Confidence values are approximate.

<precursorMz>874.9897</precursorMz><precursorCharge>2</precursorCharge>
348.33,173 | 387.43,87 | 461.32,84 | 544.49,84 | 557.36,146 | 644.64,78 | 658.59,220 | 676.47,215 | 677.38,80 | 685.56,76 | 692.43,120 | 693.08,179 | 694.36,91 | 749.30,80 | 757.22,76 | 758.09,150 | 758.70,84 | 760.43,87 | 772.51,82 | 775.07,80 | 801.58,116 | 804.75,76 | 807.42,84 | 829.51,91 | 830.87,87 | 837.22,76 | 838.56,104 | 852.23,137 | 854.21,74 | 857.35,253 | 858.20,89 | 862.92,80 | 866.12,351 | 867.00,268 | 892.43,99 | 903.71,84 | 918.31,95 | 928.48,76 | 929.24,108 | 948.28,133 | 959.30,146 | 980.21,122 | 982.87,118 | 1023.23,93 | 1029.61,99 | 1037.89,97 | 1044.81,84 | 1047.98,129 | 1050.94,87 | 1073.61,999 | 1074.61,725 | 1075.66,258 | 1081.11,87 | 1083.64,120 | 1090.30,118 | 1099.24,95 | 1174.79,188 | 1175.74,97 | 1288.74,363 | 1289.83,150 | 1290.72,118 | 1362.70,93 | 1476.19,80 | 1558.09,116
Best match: YALINTPFGSQGILVR
ID confidence: 0.99
Lower-ranked matches: none
Modified residues: none
Matched intensity: 47%
Bond coverage: 9 of 15
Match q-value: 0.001
Order not fixed by the main ion series: Y1-A2, P7-F8, Q11-I13, L14-R16
Peak identities: 1073.61 -> y10 | 1074.61 -> y10 iso1 | 1288.74 -> y12 | 866.12 -> precursor-H2O^2 | 658.59 -> b6-H2O | 676.47 -> b6 | 1174.79 -> y11 | 348.33 -> b3 | 758.09 -> y14^2 | 1289.83 -> y12 iso1 | 557.36 -> y5 or b5-H2O | 1175.74 -> y11 iso1 | 1362.70 -> b13 | 829.51 -> y8 | 387.43 -> y3 | 461.32 -> b4 | 772.51 -> y7 | 677.38 -> b6 iso1 | 685.56 -> y6

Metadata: Organisms in this study: Bathymodiolus thermophilus and Bathymodiolus azoricus. Experimental condition: material: gill tissue. The proteins were cleaved with trypsin. MS2 resolution: low (0.5 m/z tolerance).